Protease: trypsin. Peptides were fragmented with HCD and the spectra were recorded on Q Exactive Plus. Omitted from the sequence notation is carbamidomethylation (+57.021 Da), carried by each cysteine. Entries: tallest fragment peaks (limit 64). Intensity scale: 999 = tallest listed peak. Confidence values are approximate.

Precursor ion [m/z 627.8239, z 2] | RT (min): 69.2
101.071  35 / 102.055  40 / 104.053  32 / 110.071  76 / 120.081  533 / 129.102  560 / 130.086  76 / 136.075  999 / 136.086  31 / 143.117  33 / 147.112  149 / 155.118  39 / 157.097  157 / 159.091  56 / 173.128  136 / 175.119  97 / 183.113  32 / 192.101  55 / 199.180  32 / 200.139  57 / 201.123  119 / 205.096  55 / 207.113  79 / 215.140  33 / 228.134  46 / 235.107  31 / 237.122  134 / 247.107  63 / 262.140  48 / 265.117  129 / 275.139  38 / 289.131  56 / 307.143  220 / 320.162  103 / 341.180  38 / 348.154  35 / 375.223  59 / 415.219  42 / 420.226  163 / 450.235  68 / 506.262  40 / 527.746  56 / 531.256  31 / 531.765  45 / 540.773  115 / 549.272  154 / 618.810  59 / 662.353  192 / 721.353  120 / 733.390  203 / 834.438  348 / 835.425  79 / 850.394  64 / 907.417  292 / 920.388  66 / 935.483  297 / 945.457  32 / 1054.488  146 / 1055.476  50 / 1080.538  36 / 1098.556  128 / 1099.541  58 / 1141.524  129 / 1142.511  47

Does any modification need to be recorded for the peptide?
No, none to report.

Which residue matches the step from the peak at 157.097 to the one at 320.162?
A gap of 163.065 fits tyrosine (Y), residue mass 163.063.

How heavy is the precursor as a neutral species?
1253.633 Da [(m/z − 1.00728) × 2].

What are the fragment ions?
147.112 y1+ +K
307.143 y2+ +C
420.226 y3+ +L
549.272 y4+ +E
662.353 y5+ +L
733.390 y6+ +A
834.438 y7+ +T
935.483 y8+ +T
1098.556 y9+ +Y
157.097 b2+ +GV
320.162 b3+ +Y
835.425 b8+
130.086 y1-NH3+
289.131 y2-H2O+
531.256 y4-H2O+
1080.538 y9-H2O+
540.773 y9-H2O++
129.102 a2+
237.122 int(YT-CO)
247.107 int(YT-H2O)
265.117 int(YT)
415.219 int(TALE)
102.055 E immonium
136.075 Y immonium

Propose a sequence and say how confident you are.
{"GVYTTALELCK": "near certain"}
Likely also present: LSFGESQMLDK/2 at m/z 627.80, with b2+ 201.123, y2+ 262.140, y3+ 375.223, y4+ 506.262, y6+ 721.353, y7+ 850.394, y8+ 907.417, y9+ 1054.488, y10+ 1141.524